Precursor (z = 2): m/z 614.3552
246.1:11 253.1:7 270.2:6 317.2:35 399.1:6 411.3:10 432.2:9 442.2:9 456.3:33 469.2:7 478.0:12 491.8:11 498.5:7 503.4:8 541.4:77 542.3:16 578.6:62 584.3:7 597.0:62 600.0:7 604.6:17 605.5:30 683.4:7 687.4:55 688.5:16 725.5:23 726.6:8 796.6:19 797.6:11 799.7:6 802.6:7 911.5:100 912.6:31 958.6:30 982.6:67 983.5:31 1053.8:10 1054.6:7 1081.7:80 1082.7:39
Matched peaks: 246.1 -> y2 +VK; 317.2 -> y3 +A; 432.2 -> y4 +D; 503.4 -> y5 +A; 687.4 -> y7 +AL; 802.6 -> y8 +D; 958.6 -> y10 +GV; 270.2 -> b2 +LR; 541.4 -> b5 +GVD; 725.5 -> b7 +AL; 796.6 -> b8 +A; 911.5 -> b9 +D; 456.3 -> b9^2; 982.6 -> b10 +A; 491.8 -> b10^2; 1081.7 -> b11 +V; 442.2 -> y9-18^2; 253.1 -> b2-17; 584.3 -> a6; 605.5 -> p-18^2; 542.3 -> b5+i; 688.5 -> y7+i; 726.6 -> b7+i; 797.6 -> b8+i; 912.6 -> b9+i; 983.5 -> b10+i; 1082.7 -> b11+i
Putative peptide: LRGVDALADAVK, near certain
Monoisotopic mass: 1226.6983 Da | Precursor mass error: -2.0 ppm | Share of listed intensity explained: 78% | Bonds covered: 8 of 11 | Observed mass: 1226.696 Da | Peptide ends: one end was not made by the enzyme | Residues the ladder does not order: L1-R2, G3-V4, A6-L7

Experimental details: Taxonomy: Bacillus subtilis subsp. subtilis str. 168. It compares small protein enrichment on small-pore solid phase material, alternative proteases to trypsin (Lys-C, Arg-C, chymotrypsin) and a proteogenomic search database, and applies the protocol to cells grown under 14 conditions. Conditions of this sample: strain: 168 trp+; material: cells (intracellular proteins); extract: Lys-C digest; method: LTQ Orbitrap Elite, CID. The peptides come from proteins digested with trypsin. Acquired with CID fragmentation. Fragment tolerance: 0.5 m/z.